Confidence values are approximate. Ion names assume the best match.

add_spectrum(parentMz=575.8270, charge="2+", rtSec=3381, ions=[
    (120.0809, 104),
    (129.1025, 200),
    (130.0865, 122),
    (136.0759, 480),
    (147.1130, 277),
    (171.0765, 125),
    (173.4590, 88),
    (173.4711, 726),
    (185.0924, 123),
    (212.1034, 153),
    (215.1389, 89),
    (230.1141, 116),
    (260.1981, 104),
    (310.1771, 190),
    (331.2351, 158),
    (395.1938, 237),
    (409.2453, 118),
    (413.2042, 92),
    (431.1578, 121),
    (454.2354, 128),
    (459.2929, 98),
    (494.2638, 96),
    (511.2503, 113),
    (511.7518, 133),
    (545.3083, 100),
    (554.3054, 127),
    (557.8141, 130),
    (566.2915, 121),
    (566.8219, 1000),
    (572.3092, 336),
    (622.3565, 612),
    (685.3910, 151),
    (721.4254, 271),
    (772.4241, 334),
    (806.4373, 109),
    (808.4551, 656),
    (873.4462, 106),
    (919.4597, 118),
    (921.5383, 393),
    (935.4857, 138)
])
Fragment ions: 147.1130 -> y1 +K | 260.1981 -> y2 +L | 331.2351 -> y3 +A | 459.2929 -> y4 +Q | 622.3565 -> y5 +Y | 721.4254 -> y6 +V | 808.4551 -> y7 +S | 921.5383 -> y8 +L | 230.1141 -> b2 +QT | 129.1025 -> y1-H2O | 130.0865 -> y1-NH3 | 212.1034 -> b2-H2O | 413.2042 -> b4-NH3 | 873.4462 -> b8-H2O | 566.8219 -> precursor-H2O^2 | 215.1389 -> internal-TL | 136.0759 -> imm(Y)
Shortlist:
1. QTLSVYQALK [very strong]
Modified residues: none
Chemical formula: C52H87N13O16
Mass error: +0.1 ppm
Measured neutral mass: 1149.639 Da
Order not fixed by the main ion series: Q1-T2
Further peaks fit a co-eluting peptide: ESYSIYVYK (2+, m/z 576.28): 310.1771 -> y2 | 409.2453 -> y3 | 572.3092 -> y4 | 685.3910 -> y5 | 772.4241 -> y6 | 935.4857 -> y7

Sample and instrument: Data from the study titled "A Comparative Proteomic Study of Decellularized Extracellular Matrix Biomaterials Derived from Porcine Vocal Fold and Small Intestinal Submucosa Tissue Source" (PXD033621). Biological source: Sus scrofa. Cleaved with trypsin. The instrument was Orbitrap Fusion.